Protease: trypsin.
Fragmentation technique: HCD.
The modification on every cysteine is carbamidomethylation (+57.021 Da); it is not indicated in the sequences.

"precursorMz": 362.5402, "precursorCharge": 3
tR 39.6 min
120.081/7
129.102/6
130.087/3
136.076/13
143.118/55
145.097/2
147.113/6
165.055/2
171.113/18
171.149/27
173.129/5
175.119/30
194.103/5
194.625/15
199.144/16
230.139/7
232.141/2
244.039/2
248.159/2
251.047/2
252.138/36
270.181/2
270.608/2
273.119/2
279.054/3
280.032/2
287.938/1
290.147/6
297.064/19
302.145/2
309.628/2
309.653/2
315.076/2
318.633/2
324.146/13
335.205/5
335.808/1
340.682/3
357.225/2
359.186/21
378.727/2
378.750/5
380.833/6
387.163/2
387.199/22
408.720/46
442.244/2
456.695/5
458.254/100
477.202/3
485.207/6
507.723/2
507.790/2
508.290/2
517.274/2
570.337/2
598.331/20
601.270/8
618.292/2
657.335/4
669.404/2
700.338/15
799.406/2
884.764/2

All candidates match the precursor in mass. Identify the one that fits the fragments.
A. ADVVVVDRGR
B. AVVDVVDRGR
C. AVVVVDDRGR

AVVVVDDRGR, labeled C.

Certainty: confident
Labelled peaks:
- 143.118: a2
- 171.113: b2
- 171.149: VV-28 internal
- 175.119: y1
- 194.625: y3^2
- 199.144: VV internal
- 232.141: y2
- 252.138: y4^2
- 270.181: b3
- 309.653: y5^2
- 359.186: y6^2
- 387.163: DDR internal
- 408.720: y7^2
- 458.254: y8^2
- 507.790: y9^2
- 508.290: y9^2 13C
- 601.270: y5-17
- 618.292: y5
- 700.338: y6-17
- 799.406: y7-17